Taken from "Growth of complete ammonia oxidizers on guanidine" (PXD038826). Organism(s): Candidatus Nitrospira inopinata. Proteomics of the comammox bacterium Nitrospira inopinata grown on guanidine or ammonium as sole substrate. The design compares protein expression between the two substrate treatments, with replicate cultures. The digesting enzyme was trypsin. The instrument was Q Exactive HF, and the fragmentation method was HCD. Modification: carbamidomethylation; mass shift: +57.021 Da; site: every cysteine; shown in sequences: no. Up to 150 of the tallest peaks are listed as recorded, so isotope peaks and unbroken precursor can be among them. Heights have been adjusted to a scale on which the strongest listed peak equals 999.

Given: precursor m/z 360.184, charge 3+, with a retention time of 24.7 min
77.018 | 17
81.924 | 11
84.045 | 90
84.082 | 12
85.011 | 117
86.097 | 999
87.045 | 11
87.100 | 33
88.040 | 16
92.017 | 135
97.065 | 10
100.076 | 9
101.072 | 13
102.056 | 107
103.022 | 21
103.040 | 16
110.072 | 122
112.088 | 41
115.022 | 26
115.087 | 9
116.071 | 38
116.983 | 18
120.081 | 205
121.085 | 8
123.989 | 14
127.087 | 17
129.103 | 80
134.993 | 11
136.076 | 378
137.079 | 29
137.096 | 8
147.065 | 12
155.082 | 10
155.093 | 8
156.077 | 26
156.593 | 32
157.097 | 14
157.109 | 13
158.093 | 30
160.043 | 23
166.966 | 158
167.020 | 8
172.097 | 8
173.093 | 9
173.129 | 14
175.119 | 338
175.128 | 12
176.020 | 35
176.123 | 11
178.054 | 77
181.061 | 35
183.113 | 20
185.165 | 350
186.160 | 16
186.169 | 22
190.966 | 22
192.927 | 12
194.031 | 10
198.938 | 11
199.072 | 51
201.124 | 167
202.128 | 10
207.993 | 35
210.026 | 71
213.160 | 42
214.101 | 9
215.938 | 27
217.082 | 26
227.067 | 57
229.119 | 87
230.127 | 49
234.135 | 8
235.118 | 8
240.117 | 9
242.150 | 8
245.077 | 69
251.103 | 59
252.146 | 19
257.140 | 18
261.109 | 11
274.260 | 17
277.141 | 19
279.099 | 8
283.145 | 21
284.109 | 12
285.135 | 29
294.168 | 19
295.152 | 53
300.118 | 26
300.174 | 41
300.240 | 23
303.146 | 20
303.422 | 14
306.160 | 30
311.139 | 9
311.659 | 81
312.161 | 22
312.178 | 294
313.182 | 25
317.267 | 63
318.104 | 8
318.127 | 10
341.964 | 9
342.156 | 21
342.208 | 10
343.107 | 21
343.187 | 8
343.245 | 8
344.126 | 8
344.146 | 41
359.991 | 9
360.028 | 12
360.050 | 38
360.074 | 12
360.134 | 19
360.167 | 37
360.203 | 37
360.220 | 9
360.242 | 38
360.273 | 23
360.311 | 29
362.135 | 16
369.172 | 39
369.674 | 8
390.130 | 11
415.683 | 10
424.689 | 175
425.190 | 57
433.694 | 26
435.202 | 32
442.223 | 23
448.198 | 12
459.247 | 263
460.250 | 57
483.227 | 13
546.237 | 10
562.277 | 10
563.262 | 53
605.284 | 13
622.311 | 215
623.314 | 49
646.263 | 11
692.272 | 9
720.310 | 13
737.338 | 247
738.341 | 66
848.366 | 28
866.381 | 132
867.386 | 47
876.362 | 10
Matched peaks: 175.119 = y1; 312.178 = y2; 156.593 = y2^2; 459.247 = y3; 230.127 = y3^2; 622.311 = y4; 311.659 = y4^2; 737.338 = y5; 369.172 = y5^2; 866.381 = y6; 433.694 = y6^2; 483.227 = y7^2; 213.160 = b2; 157.109 = y1-18; 158.093 = y1-17; 294.168 = y2-18; 295.152 = y2-17; 442.223 = y3-17; 605.284 = y4-17; 303.146 = y4-17^2; 720.310 = y5-17; 848.366 = y6-18; 424.689 = y6-18^2; 185.165 = a2; 201.124 = VE-28 internal; 217.082 = ED-28 internal; 227.067 = ED-18 internal; 229.119 = VE internal; 245.077 = ED internal; 251.103 = DY-28 internal; 257.140 = FH-28 internal; 279.099 = DY internal; 283.145 = YF-28 internal; 285.135 = FH internal; 311.139 = YF internal; 344.146 = VED internal; 448.198 = YFH internal; 84.045 = immonium E-18; 86.097 = immonium L/I; 88.040 = immonium D; 102.056 = immonium E; 110.072 = immonium H; 112.088 = immonium R-17; 120.081 = immonium F; 136.076 = immonium Y; 87.100 = immonium L/I+i; 121.085 = immonium F+i; 137.079 = immonium Y+i; 176.123 = y1+i; 186.169 = a2+i; 202.128 = VE-28 internal+i; 312.161 = y4^2+i; 313.182 = y2+i; 369.674 = y5^2+i; 425.190 = y6-18^2+i; 460.250 = y3+i; 623.314 = y4+i; 738.341 = y5+i; 867.386 = y6+i
Putative peptide: LVEDYFHR
Confidence: 99%
PTMs: none | Molecular formula: C50H71N13O14 | Bond coverage: 7 of 7 | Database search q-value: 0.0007 | Protein: CBS domain-containing protein (NITINOP_2750, A0A0S4KWY4) | Location: 367-374 | Neutral mass: 1077.530 Da